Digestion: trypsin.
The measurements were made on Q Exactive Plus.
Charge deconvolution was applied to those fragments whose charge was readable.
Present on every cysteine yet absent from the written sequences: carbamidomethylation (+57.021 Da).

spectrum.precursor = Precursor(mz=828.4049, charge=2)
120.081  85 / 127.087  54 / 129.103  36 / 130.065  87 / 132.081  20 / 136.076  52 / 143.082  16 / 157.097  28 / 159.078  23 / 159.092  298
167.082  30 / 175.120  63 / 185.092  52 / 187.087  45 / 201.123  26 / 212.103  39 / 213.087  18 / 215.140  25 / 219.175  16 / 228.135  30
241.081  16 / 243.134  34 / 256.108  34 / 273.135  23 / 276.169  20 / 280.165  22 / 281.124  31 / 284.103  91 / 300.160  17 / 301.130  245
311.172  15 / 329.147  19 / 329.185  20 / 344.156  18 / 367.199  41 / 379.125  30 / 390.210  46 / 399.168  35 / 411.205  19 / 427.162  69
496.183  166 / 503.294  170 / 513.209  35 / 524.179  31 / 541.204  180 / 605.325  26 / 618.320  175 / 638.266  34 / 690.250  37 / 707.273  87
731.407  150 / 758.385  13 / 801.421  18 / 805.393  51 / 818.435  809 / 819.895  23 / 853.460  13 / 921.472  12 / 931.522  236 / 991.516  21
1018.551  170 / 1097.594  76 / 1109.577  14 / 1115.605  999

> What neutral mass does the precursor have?
A neutral mass of 1654.795 Da follows from (m/z − 1.00728) × 2.

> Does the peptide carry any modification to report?
Yes. On the peptide: cyclisation to pyroglutamate on the N-terminus.

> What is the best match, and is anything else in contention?
(-17.03)-QEWNPSISLDLNTR, almost certain

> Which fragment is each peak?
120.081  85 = unassigned / 127.087  54 = unassigned / 129.103  36 = unassigned / 130.065  87 = unassigned / 132.081  20 = unassigned / 136.076  52 = unassigned / 143.082  16 = unassigned / 157.097  28 = PS-CO internal / 159.078  23 = unassigned / 159.092  298 = immonium W
167.082  30 = PS-H2O internal / 175.120  63 = y1 / 185.092  52 = PS internal / 187.087  45 = unassigned / 201.123  26 = SI internal / 212.103  39 = NP internal / 213.087  18 = a2 / 215.140  25 = unassigned / 219.175  16 = unassigned / 228.135  30 = LN internal
241.081  16 = b2 / 243.134  34 = unassigned / 256.108  34 = unassigned / 273.135  23 = WN-CO internal / 276.169  20 = y2 / 280.165  22 = unassigned / 281.124  31 = unassigned / 284.103  91 = unassigned / 300.160  17 = unassigned / 301.130  245 = WN internal
311.172  15 = unassigned / 329.147  19 = unassigned / 329.185  20 = unassigned / 344.156  18 = unassigned / 367.199  41 = unassigned / 379.125  30 = unassigned / 390.210  46 = y3 / 399.168  35 = a3 / 411.205  19 = unassigned / 427.162  69 = b3
496.183  166 = unassigned / 503.294  170 = y4 / 513.209  35 = a4 / 524.179  31 = b4-NH3 / 541.204  180 = b4 / 605.325  26 = unassigned / 618.320  175 = y5 / 638.266  34 = unassigned / 690.250  37 = unassigned / 707.273  87 = b6-H2O
731.407  150 = y6 / 758.385  13 = unassigned / 801.421  18 = unassigned / 805.393  51 = unassigned / 818.435  809 = y7 / 819.895  23 = parent-NH3 2+ / 853.460  13 = unassigned / 921.472  12 = unassigned / 931.522  236 = y8 / 991.516  21 = unassigned
1018.551  170 = y9 / 1097.594  76 = y10-H2O / 1109.577  14 = unassigned / 1115.605  999 = y10